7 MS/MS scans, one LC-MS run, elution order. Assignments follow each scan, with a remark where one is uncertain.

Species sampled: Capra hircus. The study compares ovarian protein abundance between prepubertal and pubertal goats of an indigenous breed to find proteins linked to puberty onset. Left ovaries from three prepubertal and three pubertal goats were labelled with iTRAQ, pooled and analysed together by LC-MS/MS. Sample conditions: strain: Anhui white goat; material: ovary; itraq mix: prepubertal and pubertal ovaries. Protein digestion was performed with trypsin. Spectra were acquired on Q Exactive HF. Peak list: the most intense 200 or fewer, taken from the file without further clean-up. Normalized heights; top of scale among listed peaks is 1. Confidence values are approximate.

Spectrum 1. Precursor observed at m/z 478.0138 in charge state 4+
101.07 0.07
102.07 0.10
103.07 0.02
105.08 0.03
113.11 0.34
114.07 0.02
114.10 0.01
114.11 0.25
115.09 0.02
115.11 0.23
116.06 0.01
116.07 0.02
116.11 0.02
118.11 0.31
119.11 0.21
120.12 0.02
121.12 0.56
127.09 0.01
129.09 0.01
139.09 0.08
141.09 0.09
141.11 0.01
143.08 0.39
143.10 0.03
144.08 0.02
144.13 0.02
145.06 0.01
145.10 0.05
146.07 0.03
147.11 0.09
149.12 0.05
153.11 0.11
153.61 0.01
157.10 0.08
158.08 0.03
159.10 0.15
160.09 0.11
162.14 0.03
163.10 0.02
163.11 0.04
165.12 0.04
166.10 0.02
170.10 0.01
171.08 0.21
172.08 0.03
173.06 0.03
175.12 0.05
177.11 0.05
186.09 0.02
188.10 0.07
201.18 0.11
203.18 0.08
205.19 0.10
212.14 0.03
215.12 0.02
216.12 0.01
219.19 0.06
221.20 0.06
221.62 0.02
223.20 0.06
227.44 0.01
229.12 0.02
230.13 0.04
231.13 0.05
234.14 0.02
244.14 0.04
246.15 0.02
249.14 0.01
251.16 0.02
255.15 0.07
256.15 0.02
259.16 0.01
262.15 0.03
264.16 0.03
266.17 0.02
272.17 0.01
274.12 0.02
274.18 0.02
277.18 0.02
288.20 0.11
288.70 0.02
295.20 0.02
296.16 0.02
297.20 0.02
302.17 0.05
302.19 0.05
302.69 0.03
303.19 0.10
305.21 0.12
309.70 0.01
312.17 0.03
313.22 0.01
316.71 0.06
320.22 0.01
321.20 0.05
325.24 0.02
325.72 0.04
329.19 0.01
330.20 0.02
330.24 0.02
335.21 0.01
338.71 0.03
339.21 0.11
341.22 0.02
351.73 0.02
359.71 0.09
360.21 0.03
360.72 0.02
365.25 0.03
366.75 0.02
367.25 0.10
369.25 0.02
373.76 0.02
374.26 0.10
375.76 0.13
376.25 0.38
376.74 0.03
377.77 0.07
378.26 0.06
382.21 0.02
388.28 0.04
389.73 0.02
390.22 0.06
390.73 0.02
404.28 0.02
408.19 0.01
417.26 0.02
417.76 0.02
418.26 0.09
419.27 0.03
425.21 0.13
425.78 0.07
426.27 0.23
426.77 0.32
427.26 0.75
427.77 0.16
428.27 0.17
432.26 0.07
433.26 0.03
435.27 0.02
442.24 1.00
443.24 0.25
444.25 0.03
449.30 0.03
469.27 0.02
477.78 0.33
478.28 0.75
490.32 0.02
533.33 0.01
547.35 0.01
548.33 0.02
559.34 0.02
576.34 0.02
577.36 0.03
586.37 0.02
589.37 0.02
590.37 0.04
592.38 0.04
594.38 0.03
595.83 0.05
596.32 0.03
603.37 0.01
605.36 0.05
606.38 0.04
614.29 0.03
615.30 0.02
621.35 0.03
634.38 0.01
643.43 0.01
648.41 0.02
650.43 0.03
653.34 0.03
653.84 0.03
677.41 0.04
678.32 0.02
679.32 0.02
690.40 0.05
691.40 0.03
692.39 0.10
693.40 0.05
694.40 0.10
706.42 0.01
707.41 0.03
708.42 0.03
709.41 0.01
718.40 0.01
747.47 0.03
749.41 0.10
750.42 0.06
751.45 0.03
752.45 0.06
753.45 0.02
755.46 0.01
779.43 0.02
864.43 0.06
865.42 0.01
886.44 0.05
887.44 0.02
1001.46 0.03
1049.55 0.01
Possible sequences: unidentified

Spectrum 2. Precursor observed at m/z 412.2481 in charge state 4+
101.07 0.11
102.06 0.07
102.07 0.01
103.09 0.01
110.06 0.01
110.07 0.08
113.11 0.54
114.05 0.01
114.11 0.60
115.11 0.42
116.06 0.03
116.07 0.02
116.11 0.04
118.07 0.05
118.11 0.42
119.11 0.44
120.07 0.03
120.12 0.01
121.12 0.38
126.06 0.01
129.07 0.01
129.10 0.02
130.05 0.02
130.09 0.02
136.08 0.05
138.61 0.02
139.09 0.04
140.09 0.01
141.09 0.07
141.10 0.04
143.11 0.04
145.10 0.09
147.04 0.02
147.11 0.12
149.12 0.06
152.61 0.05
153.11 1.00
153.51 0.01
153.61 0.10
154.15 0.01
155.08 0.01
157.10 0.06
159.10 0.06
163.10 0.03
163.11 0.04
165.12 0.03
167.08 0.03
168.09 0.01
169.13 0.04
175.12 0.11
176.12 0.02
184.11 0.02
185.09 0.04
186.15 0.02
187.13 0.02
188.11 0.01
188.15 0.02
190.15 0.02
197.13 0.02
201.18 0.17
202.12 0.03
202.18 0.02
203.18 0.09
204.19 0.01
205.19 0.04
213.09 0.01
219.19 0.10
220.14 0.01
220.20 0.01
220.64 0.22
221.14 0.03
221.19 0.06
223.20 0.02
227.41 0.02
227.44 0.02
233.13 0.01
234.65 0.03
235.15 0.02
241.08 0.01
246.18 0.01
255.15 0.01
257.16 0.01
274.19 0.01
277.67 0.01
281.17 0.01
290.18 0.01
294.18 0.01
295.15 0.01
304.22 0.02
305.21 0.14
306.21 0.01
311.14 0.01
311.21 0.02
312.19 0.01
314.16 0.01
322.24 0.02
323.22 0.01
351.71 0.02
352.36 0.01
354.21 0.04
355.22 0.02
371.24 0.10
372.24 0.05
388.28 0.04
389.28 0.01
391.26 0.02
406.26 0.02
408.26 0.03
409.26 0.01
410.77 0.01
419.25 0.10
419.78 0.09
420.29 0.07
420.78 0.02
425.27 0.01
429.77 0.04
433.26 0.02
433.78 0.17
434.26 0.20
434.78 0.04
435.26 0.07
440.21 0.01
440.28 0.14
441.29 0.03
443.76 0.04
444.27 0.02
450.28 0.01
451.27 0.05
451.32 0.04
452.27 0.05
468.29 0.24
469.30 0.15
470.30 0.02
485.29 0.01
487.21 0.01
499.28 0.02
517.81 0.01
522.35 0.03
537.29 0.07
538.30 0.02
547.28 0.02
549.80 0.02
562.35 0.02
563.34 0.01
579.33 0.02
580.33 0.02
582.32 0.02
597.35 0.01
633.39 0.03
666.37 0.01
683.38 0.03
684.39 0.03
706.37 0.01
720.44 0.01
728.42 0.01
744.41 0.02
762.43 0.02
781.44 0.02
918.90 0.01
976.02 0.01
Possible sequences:
- (itraq8)-EK(itraq8)PSQPPVR | 75%
- something unlisted | 25%
Ion assignments: 101.07 is Q immonium, 102.06 is E immonium, 102.07 is Q immonium M+1, 113.11 is reporter ion, 114.11 is reporter ion, 115.11 is reporter ion, 116.11 is reporter ion, 118.11 is reporter ion, 119.11 is reporter ion, 120.12 is reporter ion, 121.12 is reporter ion, 175.12 is y1, 176.12 is y1 M+1, 234.65 is y4++, 257.16 is y2-NH3, 274.19 is y2, 354.21 is y3-NH3, 355.22 is y3-NH3 M+1, 371.24 is y3, 372.24 is y3 M+1, 406.26 is a1, 425.27 is b2-NH3++, 433.78 is b2++, 450.28 is y4-H2O, 451.27 is y4-NH3, 468.29 is y4, 469.30 is y4 M+1, 470.30 is y4 M+2, 579.33 is y5-NH3, 580.33 is y5-NH3 M+1, 683.38 is y6, 762.43 is y7-H2O

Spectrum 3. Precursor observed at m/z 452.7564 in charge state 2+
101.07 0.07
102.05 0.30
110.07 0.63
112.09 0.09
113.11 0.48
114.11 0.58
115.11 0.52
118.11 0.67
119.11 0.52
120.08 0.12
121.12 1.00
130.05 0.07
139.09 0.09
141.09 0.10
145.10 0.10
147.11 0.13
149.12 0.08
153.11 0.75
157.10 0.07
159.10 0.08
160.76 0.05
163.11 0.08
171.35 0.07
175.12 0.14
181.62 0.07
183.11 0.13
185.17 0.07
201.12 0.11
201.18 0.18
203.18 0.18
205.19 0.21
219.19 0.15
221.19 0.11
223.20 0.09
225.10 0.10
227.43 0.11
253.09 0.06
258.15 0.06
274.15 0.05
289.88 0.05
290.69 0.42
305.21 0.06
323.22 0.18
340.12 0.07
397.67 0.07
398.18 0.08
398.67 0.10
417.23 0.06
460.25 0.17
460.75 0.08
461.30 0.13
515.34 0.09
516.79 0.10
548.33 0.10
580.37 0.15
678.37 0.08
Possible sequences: none found

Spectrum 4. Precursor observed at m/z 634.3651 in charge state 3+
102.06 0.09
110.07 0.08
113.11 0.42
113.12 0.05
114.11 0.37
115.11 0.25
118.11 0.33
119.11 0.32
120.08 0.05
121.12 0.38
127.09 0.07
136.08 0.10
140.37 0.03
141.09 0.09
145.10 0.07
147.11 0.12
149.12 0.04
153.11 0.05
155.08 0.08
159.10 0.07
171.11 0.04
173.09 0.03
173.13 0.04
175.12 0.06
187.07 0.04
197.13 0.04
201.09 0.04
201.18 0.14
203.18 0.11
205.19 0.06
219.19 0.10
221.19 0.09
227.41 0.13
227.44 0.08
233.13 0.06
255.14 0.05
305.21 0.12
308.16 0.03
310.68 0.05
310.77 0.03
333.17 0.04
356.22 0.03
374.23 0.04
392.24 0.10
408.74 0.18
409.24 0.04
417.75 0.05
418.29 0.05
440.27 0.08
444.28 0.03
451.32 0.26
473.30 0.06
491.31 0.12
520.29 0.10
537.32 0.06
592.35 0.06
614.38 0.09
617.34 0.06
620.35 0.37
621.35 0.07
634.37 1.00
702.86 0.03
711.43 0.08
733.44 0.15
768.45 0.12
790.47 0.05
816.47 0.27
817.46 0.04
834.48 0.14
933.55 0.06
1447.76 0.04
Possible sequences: none found

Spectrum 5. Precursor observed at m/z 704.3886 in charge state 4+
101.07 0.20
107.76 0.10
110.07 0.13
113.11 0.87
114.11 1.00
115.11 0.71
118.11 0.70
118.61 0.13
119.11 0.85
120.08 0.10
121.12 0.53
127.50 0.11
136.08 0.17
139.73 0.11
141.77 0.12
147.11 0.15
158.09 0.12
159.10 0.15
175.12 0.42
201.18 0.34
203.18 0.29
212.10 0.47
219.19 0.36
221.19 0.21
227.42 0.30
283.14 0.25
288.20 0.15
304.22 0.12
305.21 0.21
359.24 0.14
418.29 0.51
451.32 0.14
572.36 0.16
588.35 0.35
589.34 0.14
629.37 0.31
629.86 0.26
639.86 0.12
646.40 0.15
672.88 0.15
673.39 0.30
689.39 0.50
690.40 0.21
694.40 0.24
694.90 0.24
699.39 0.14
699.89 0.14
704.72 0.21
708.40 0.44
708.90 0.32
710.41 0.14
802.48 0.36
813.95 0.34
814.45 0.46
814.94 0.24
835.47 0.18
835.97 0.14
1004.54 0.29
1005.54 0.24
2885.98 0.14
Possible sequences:
- (itraq8)-LYEK(itraq8)DSAPNALSDLTTQALR | 99%
Calculated monoisotopic mass: 2813.5384 Da; Error: -4.7 ppm; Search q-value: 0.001; Species: Capra hircus
Ion assignments: 101.07 is Q immonium, 113.11 is reporter ion, 114.11 is reporter ion, 115.11 is reporter ion, 118.11 is reporter ion, 119.11 is reporter ion, 121.12 is reporter ion, 136.08 is Y immonium, 158.09 is y1-NH3, 175.12 is y1, 212.10 is int PN, 283.14 is int APN, 288.20 is y2, 305.21 is intact tag, 359.24 is y3, 418.29 is b1, 588.35 is y5, 629.37 is b5++, 629.86 is b5++ M+1, 672.88 is b6++, 689.39 is y6, 690.40 is y6 M+1, 699.39 is b7-H2O++, 699.89 is b7-H2O++ M+1, 708.40 is b7++, 708.90 is b7++ M+1, 710.41 is b3, 802.48 is y7, 813.95 is b9++, 814.45 is b9++ M+1, 1004.54 is y9, 1005.54 is y9 M+1

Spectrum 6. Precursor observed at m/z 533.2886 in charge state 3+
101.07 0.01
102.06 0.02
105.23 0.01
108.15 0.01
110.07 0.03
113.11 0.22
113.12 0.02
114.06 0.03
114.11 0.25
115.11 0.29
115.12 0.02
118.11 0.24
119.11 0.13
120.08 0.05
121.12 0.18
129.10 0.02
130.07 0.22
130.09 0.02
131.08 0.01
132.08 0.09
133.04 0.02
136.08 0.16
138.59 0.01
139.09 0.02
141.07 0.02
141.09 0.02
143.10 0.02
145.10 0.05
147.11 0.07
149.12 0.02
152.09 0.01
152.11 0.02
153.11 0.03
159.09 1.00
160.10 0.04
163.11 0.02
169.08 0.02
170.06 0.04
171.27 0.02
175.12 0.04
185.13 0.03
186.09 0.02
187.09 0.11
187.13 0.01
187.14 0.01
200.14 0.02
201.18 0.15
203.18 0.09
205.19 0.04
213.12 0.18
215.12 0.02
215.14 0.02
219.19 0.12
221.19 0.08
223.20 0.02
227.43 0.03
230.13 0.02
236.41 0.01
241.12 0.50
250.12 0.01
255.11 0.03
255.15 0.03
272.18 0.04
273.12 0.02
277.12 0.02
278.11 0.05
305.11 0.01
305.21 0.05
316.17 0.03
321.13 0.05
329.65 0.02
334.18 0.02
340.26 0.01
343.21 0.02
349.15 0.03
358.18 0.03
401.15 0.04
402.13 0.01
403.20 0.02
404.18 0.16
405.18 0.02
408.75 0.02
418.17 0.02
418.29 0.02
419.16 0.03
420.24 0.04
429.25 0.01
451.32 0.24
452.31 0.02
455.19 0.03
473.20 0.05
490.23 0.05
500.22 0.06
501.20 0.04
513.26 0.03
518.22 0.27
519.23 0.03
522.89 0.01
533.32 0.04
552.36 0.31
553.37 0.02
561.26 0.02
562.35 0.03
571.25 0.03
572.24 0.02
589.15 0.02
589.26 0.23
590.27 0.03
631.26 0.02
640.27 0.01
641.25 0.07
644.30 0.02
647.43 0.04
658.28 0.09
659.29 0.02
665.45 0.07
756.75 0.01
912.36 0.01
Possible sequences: unidentified

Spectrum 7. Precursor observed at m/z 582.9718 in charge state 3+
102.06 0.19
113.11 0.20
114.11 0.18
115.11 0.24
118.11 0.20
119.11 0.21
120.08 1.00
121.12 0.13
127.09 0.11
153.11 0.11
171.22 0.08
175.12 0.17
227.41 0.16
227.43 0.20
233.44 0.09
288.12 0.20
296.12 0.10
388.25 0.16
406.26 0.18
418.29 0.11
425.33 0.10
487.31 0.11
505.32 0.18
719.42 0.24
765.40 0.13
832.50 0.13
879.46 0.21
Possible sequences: unknown